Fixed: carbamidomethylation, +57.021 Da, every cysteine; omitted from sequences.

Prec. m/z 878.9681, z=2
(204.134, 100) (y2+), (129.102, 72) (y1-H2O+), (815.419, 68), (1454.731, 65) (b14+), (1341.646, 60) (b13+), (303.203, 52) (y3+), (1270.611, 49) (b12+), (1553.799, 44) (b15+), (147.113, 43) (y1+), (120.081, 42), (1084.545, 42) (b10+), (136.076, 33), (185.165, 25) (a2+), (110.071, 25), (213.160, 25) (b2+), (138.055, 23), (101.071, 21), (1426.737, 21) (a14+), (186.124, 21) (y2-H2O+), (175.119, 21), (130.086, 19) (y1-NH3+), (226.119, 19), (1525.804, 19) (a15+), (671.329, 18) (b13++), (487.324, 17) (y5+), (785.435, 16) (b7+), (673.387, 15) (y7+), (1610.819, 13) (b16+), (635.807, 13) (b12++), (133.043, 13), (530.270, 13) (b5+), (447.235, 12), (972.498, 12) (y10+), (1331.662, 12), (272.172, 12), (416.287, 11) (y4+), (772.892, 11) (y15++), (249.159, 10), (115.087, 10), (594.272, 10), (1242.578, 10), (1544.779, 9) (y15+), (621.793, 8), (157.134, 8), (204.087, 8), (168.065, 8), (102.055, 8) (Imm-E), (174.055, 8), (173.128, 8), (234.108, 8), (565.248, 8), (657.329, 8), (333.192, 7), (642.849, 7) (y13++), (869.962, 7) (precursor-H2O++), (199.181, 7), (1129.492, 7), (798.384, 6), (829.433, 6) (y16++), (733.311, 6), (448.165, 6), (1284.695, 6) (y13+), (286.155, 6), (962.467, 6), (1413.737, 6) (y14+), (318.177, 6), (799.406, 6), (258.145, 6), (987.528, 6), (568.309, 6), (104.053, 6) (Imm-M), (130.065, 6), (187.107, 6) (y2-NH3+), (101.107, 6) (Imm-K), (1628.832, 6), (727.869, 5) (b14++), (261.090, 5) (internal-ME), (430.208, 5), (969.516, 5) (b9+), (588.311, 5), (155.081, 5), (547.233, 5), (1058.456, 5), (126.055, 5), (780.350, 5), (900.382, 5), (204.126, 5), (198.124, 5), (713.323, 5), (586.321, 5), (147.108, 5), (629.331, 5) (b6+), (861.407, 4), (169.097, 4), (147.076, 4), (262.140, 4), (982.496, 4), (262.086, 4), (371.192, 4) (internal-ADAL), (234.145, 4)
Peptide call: VLMEGVRPSN[Deamidated]ADALVGK
Assignment confidence: 99%
Other candidates: none
PTMs: deamidation on N10 | Elemental formula: C75H129N21O25S | Mass error: +1.6 ppm | Cleavages seen: 14 of 16 | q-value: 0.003 | Measured neutral mass: 1755.922 Da

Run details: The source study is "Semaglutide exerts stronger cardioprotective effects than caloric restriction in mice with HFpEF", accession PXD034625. Sample source (organism): Mus musculus. Conditions of this sample: material: blood plasma. Enzymatic digestion was performed using trypsin. Fragmentation was done with HCD.